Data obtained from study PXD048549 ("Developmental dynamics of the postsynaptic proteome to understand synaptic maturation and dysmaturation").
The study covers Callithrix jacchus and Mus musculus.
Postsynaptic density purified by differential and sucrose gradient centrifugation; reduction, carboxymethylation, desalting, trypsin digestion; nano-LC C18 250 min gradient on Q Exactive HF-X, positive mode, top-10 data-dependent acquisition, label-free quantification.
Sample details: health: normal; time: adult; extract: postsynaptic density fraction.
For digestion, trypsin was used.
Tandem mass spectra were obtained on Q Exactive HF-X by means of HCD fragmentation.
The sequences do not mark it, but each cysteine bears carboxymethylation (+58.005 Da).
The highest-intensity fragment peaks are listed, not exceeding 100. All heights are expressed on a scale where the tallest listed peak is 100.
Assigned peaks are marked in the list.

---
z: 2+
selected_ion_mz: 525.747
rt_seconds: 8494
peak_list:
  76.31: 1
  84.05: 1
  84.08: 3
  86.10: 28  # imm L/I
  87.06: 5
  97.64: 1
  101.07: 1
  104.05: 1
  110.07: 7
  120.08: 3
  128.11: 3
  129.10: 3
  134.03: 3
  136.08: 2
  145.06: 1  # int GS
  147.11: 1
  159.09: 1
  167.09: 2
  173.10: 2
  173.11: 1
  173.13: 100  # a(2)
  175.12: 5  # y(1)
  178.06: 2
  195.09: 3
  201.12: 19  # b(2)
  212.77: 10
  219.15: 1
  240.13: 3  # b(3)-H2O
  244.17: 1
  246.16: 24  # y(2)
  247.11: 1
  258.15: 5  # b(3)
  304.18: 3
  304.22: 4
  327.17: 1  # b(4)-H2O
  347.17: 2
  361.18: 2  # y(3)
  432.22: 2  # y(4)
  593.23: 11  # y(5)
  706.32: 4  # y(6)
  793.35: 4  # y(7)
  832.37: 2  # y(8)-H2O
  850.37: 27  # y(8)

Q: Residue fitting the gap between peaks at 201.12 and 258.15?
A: The residue mass of glycine (G) is 57.02, which matches the gap of 57.03.

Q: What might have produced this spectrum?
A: SIGSLCADAR
Est. probability: 0.99

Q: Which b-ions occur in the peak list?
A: b2 and b3.

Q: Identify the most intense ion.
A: m/z 173.13 = a(2); the first 2 residues (SI), charge 1+, minus CO.

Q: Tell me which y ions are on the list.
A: y1, y2, y3, y4, y5, y6, y7 and y8.